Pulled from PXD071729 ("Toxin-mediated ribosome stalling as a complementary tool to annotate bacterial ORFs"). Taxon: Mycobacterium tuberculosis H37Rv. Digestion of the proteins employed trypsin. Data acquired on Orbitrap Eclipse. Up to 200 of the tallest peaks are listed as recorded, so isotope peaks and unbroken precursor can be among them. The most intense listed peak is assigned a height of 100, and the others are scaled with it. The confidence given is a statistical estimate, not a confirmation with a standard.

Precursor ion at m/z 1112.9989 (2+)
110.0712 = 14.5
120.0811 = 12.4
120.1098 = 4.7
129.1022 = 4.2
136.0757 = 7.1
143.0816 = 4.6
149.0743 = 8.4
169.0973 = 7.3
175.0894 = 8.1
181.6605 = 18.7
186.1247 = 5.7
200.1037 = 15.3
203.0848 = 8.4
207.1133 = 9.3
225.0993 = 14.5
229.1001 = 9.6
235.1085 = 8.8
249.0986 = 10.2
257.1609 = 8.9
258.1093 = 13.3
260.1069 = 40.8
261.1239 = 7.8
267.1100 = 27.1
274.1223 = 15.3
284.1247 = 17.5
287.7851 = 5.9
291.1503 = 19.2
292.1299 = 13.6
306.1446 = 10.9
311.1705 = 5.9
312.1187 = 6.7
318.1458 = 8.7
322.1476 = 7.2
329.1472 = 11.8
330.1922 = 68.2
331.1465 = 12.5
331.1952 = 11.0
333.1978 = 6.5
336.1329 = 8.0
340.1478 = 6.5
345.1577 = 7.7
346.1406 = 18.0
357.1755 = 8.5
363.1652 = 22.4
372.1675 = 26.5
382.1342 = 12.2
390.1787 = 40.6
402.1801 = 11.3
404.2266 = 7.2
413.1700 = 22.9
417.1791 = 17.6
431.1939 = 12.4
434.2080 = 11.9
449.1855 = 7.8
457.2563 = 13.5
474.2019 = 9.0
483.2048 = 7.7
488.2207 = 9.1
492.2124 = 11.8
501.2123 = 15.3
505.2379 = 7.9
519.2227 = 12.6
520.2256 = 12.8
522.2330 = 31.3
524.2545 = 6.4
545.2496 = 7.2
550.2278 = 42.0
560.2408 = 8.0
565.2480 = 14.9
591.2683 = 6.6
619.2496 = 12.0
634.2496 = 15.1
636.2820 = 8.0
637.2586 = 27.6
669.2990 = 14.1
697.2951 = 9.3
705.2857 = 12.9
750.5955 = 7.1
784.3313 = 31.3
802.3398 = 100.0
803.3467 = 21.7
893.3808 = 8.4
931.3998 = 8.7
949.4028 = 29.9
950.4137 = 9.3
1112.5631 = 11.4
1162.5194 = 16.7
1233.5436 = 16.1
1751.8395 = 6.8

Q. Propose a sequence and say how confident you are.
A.
1. AAMQYAQEVAGGVFPADEHSF	99%

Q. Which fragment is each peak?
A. 390.18 is y3+, 519.22 is y4+, 634.25 is y5+, 705.29 is y6+, 802.34 is y7+, 949.40 is y8+, 1162.52 is y11+, 1233.54 is y12+, 143.08 is b2+, 274.12 is b3+, 402.18 is b4+, 565.25 is b5+, 636.28 is b6+, 893.38 is b8+, 235.11 is y2-H2O+, 372.17 is y3-H2O+, 501.21 is y4-H2O+, 784.33 is y7-H2O+, 931.40 is y8-H2O+, 619.25 is b6-NH3+, 284.12 is PAD internal, 329.15 is AQE internal, 331.15 is AMQ internal, 357.18 is QEV internal, 363.17 is QYA internal, 382.13 is DEH internal, 413.17 is PADE internal, 431.19 is FPAD internal, 492.21 is YAQE internal, 550.23 is PADEH internal, 637.26 is PADEHS internal, 110.07 is H immonium, 120.08 is F immonium, 136.08 is Y immonium, 803.35 is y7+ isotope, 950.41 is y8+ isotope